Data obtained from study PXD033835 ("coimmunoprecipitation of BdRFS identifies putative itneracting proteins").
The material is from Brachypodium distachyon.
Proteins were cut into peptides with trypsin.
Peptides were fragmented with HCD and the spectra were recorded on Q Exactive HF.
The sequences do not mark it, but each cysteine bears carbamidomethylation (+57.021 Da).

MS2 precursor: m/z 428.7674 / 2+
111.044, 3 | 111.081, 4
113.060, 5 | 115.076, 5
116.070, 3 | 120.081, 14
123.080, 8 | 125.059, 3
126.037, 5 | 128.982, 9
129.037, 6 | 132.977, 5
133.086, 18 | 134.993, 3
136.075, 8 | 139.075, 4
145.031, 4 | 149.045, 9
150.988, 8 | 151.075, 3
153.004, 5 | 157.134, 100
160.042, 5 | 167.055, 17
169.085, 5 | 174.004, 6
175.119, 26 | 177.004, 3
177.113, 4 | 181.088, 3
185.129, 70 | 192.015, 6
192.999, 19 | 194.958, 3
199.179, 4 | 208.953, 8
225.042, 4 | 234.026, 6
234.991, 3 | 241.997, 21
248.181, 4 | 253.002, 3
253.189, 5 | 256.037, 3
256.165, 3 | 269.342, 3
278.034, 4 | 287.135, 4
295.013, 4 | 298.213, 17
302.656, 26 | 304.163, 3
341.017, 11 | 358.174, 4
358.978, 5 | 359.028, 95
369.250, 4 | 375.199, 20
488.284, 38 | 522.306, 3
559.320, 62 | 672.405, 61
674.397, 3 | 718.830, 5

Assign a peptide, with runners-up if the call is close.
#1 ALLALAER (prob. 99%)

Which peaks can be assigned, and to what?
{"157.13": "a2", "185.13": "b2", "559.32": "y5", "672.41": "y6", "488.28": "y4", "175.12": "y1", "375.20": "y3", "298.21": "b3", "369.25": "b4", "287.14": "y2-NH3", "358.17": "y3-NH3", "304.16": "y2", "256.17": "internal ALA"}

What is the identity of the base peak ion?
m/z 157.134 is identified as a2, representing the first 2 residues (AL), charge 1+, minus CO.

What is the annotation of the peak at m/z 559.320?
That peak, m/z 559.320, is y5: the last 5 residues (ALAER), charge 1+.

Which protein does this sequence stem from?
Pre-mRNA-processing factor 19 (LOC100829617, I1I4J3), residues 127 to 134.